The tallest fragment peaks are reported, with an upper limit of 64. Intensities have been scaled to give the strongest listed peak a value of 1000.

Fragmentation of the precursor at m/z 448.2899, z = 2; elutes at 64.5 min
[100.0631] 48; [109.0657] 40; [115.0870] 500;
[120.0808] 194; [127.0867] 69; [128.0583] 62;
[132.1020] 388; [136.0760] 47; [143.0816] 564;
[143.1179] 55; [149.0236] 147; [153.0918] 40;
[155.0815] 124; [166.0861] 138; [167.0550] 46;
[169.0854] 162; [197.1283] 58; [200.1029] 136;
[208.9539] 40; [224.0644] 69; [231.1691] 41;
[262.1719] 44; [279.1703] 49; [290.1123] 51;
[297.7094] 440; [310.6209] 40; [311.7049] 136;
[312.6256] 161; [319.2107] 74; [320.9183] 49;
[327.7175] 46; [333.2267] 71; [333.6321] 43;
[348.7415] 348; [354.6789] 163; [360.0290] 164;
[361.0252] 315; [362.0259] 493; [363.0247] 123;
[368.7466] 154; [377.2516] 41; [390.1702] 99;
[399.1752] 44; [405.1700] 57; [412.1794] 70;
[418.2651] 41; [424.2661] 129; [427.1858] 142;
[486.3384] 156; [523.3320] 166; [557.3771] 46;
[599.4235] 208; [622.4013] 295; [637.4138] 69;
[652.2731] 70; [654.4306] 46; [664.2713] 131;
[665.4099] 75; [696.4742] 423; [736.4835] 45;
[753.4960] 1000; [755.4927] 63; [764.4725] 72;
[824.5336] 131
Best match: AAGPIRVVL 0.99
PTMs: none
Formula: C41H74N12O10
Monoisotopic mass: 894.5651 Da
Protein: GDP-fucose protein O-fucosyltransferase 4 (FUT11, Q495W5)
Residues: 2-10
Neutral mass: 894.565 Da
Order taken from the database: R6-V7
What each peak is:
| m/z | ion |
|---|---|
| 115.0870 | a_2 |
| 127.0867 | internal GP-CO |
| 132.1020 | y_1 |
| 143.0816 | b_2 |
| 155.0815 | internal GP |
| 200.1029 | b_3 |
| 231.1691 | y_2 |
| 348.7415 | y_6 2+ |
| 377.2516 | y_7 2+ |
| 424.2661 | internal GPIR |
| 486.3384 | y_4 |
| 599.4235 | y_5 |
| 637.4138 | a_7 |
| 665.4099 | b_7 |
| 696.4742 | y_6 |
| 736.4835 | a_8 |
| 753.4960 | y_7 |
| 764.4725 | b_8 |
| 824.5336 | y_8 |

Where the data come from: Sample species: Homo sapiens. Conditions of this sample: strain: HCC1143; material: cells; extract: HLA class I bound peptides (immunoprecipitation); method: Q Exactive. Spectra were acquired by HCD fragmentation.